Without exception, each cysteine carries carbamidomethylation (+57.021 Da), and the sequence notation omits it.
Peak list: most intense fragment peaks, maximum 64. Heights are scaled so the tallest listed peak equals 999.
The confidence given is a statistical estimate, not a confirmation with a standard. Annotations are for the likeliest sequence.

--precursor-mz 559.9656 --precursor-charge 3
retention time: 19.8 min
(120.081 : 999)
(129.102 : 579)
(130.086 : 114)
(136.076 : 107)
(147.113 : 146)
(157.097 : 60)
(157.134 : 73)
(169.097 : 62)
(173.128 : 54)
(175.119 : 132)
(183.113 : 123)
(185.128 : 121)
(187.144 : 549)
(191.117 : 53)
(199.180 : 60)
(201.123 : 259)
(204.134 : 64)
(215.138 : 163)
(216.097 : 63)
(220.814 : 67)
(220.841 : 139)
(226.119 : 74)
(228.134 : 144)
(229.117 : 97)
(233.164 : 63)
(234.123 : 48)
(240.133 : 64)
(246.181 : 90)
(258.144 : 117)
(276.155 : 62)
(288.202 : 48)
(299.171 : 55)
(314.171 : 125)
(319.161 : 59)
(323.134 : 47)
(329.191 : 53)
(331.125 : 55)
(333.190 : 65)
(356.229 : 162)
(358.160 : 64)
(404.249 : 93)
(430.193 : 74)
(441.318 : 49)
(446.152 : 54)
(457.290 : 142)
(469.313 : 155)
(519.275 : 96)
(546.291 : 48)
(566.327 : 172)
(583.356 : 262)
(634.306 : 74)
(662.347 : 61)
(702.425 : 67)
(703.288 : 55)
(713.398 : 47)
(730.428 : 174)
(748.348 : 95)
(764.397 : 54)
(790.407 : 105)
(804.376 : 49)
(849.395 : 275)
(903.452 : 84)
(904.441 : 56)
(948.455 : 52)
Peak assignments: y1 147.113; y2 276.155; y3 404.249; y4 519.275; y5 634.306; y6 748.348; y7 849.395; y8 948.455; b4 356.229; b5 469.313; b6 583.356; b7 730.428; y1-H2O 129.102; y1-NH3 130.086; y2-H2O 258.144; b2-NH3 169.097; b6-NH3 566.327; b7-NH3 713.398; a5 441.318; a7 702.425; int(GV) 157.097; int(AI-CO) 157.134; int(VT-CO) 173.128; int(VT-H2O) 183.113; int(AI) 185.128; int(VT) 201.123; int(TN) 216.097; int(IN) 228.134; int(AIN) 299.171; int(TND) 331.125; int(VTND) 430.193; int(TNDD) 446.152; Imm-F 120.081
Proposed peptides:
  KGVAINFVTNDDKEK | confident, 99%
Mods: none
Chemical formula: C73H120N20O25
Calculated mass: 1676.8733 Da
Precursor error: +1.0 ppm
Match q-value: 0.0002
Protein match: RNA helicase (PF3D7_1468700, Q8IKF0)
Position in protein: 359-373

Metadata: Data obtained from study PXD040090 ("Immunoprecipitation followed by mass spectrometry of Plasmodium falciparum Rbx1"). Sampled organism(s): Plasmodium falciparum 3D7. Conditions of this sample: genotype: episomal PfRbx1-myc expression; treatment: Myc-Trap immunoprecipitation; extract: anti-Myc immunoprecipitate eluate. Proteins were cut into peptides with trypsin. Spectra from Q Exactive HF, fragmentation method HCD.